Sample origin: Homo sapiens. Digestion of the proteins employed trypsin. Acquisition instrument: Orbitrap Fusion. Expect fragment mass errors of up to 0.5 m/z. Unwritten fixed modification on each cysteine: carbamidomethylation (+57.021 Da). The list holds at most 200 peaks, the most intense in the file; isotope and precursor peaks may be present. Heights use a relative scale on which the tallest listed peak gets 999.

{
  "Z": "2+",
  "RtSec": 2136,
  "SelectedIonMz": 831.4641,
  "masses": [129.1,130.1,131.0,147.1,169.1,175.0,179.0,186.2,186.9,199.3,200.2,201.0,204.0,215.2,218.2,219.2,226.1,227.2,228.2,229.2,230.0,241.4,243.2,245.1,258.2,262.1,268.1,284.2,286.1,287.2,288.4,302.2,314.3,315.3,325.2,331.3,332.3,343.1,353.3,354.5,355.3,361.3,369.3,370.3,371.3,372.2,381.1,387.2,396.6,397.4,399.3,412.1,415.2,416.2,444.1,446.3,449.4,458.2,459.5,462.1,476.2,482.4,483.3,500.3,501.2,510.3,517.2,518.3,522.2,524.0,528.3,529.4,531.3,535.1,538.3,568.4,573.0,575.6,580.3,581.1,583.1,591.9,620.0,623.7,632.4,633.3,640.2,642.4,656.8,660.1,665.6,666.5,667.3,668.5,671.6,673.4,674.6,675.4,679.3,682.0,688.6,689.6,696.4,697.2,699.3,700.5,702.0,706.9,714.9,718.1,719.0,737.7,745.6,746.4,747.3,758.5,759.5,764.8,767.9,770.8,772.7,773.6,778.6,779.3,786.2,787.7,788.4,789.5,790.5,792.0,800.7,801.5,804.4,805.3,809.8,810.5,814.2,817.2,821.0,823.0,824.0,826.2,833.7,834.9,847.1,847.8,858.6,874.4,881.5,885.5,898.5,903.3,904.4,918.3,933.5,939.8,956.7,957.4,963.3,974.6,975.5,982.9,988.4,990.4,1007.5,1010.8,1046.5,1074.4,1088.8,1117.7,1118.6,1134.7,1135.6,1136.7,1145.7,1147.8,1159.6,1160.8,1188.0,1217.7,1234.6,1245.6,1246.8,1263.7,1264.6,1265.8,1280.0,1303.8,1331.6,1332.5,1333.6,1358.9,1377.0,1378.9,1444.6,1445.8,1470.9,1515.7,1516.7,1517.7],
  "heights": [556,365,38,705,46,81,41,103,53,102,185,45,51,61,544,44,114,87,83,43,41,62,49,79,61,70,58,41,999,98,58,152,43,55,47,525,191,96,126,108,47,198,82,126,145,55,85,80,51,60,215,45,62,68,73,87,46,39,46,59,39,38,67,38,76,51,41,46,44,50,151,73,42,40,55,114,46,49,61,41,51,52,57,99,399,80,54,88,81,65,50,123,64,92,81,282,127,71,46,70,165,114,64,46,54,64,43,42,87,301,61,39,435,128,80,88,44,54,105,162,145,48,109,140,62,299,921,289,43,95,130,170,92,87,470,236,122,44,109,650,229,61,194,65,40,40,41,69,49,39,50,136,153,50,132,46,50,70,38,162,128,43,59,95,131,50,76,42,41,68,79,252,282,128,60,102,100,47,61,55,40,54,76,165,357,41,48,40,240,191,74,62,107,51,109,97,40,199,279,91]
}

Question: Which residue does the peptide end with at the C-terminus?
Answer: That is lysine (K).

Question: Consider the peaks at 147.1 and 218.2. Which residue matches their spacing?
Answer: The residue matching the gap of 71.1 is alanine (A), residue mass 71.0.

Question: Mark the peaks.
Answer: y1+ (147.1); y1-H2O+ (129.1); y2+ (218.2); y3+ (331.3); y7+ (745.6); y6+ (632.4); b12+ (1331.6); b12+ iso1 (1332.5); y7+ iso1 (746.4); b12++ (666.5); b5-H2O+ (568.4); y13+ (1445.8); y6+ iso1 (633.3); a4+ (501.2); y5+ (531.3)

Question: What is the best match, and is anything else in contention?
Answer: ESRRGHGHLTSILAK (confident, 98%)